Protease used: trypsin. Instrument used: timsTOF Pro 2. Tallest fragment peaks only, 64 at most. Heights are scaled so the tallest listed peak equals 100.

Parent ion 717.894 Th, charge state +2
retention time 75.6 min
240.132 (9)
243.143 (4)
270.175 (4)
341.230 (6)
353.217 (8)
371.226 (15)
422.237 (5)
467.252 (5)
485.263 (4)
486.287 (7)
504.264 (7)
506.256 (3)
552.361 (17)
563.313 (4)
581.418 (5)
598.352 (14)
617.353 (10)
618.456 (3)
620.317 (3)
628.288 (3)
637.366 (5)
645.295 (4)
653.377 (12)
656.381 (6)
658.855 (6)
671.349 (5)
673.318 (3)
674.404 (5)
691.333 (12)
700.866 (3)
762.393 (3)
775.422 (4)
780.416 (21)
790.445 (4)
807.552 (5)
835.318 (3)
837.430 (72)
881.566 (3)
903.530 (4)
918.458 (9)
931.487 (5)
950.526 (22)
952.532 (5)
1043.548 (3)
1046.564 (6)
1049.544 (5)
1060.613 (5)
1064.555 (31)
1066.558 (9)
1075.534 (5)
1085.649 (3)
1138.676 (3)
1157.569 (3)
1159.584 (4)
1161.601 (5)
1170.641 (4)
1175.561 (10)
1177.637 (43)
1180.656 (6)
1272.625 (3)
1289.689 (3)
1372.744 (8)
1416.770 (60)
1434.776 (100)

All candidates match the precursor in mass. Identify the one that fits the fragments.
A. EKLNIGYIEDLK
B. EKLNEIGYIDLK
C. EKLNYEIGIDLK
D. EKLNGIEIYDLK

EKLNIGYIEDLK, option A. Count the b and y ions that match: 10 for A, 6 for B, 6 for C and 7 for D.

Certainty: near certain, 99%
Annotation: 240.132 b2-H2O; 353.217 b3-H2O; 371.226 b3; 485.263 b4; 504.264 y4; 598.352 b5; 617.353 y5; 637.366 b6-H2O; 653.377 y11++; 762.393 y6-H2O; 780.416 y6; 837.430 y7; 1064.555 y9; 1157.569 b10-H2O; 1177.637 y10; 1434.776 precursor